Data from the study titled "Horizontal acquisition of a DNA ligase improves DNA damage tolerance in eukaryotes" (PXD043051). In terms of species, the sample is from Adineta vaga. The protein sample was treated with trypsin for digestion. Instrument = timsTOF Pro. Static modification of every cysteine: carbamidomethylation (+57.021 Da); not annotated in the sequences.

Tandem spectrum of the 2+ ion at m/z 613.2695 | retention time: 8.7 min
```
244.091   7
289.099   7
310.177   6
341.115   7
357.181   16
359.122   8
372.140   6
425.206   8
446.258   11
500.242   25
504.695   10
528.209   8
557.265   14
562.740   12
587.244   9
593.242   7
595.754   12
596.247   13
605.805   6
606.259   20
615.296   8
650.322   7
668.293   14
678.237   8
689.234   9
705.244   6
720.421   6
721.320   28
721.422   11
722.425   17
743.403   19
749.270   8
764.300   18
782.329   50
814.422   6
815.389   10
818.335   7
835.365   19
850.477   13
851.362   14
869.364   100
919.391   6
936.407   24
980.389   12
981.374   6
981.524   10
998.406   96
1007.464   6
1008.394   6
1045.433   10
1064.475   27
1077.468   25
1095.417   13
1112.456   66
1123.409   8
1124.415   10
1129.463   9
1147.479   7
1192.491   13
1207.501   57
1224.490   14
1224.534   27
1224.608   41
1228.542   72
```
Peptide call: LNESNENDYK - secure, 99%
Mods: none | Elemental formula: C50H76N14O22 | Bonds covered: 7 of 9 | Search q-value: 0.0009 | Precursor neutral mass: 1224.524 Da
Explained peaks: 310.177 -> y2+; 357.181 -> b3+; 359.122 -> internal END; 425.206 -> y3+; 668.293 -> y5+; 782.329 -> y6+; 851.362 -> y7-H2O+; 869.364 -> y7+; 980.389 -> y8-H2O+; 981.374 -> y8-NH3+; 998.406 -> y8+; 1095.417 -> y9-NH3+; 1112.456 -> y9+